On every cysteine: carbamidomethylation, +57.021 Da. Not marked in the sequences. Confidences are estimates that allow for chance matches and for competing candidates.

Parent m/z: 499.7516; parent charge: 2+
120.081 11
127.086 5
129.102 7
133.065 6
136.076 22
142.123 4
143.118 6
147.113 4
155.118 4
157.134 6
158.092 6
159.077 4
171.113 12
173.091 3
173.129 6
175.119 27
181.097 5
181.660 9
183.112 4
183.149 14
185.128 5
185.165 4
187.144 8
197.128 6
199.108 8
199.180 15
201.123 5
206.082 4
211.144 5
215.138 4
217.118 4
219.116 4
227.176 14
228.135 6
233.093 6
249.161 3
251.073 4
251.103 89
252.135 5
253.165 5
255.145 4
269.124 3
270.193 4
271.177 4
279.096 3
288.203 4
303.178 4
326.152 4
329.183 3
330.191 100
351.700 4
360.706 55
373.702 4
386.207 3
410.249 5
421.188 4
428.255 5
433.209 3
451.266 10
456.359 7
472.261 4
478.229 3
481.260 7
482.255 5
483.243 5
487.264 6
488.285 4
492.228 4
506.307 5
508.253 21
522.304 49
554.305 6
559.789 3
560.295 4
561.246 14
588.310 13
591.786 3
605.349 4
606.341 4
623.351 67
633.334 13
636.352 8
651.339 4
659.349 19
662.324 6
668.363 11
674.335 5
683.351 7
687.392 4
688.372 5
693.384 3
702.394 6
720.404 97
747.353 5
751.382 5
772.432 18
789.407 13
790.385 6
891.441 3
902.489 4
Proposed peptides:
  DYPTAYLR [99%]
Mods: none
Formula: C46H67N11O14
Precursor error: +1.8 ppm
Share of listed intensity explained: 45%
Cleavages seen: 6 of 7
Protein match: Possible hydrolase (Rv3591c, I6YGL1)
Location: 221-228
Taxon: Mycobacterium tuberculosis
Stretches of unproven order: D1-Y2
Annotation:
ion	m/z
imm Y	136.076
y1-NH3	158.092
internal-PT-CO	171.113
internal-TA	173.091
y1	175.119
internal-PT-H2O	181.097
internal-PT	199.108
a2	251.103
y2-H2O	270.193
y2-NH3	271.177
b2	279.096
y2	288.203
y6-H2O²⁺	351.700
y6²⁺	360.706
internal-YPTA	433.209
y3	451.266
y4	522.304
y5	623.351
y6-H2O	702.394
y6	720.404

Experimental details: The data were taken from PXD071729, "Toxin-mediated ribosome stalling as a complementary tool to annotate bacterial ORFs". The origin of the sample is Mycobacterium tuberculosis H37Rv. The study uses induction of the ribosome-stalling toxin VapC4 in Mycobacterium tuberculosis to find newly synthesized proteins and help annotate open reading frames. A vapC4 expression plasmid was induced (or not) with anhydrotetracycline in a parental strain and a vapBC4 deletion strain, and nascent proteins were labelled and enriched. The digestion used trypsin. Data acquired on Orbitrap Eclipse.